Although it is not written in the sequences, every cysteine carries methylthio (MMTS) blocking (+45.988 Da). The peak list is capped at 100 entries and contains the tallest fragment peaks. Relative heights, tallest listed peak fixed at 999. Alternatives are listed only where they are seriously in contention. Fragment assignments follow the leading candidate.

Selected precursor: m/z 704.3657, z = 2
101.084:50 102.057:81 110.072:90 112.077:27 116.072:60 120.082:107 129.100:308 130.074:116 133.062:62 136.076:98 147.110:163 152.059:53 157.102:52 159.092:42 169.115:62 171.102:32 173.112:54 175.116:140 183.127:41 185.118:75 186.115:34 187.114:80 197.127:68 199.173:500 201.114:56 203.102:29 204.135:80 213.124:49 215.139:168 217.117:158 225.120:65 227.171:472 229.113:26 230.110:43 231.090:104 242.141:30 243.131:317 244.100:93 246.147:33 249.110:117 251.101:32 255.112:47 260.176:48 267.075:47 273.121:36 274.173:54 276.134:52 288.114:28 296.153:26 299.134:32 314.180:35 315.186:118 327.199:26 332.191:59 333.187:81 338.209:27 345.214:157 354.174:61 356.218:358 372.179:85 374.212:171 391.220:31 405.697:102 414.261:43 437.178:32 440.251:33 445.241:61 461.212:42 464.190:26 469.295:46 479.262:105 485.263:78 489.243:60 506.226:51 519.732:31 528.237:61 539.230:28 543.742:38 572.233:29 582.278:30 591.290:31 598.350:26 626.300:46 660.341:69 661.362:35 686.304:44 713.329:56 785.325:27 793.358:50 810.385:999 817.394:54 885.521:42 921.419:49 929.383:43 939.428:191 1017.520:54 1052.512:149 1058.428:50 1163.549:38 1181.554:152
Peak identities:
ion	m/z
y_7	810.385
b_2	227.171
b_3	356.218
y_8	939.428
y_3	374.212
y_10	1181.554
y_9	1052.512
y_1	175.116
y_7²⁺	405.697
imm H	110.072
ELE internal	372.179
LELE internal	485.263
y_4	489.243
y_6	713.329
y_7-NH3	793.358
y_8-H2O	921.419
b_4	469.295
y_5	626.300
y_8-H2O²⁺	461.212
y_10-H2O	1163.549
PSHD internal	437.178
y_10²⁺	591.290
y_10-H2O²⁺	582.278
b_3-H2O	338.209
b_5	598.350
Candidates, best first:
1) ILELEPSHDQAR, probability 99%
Elemental formula: C60H98N18O21
Precursor mass error: +1.0 ppm
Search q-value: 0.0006
Precursor neutral mass: 1406.717 Da

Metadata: Sample organism: Solanum tuberosum. Sample details: material: tuber tissue. Digestion was done with trypsin. Measurements were performed with Q Exactive as the instrument.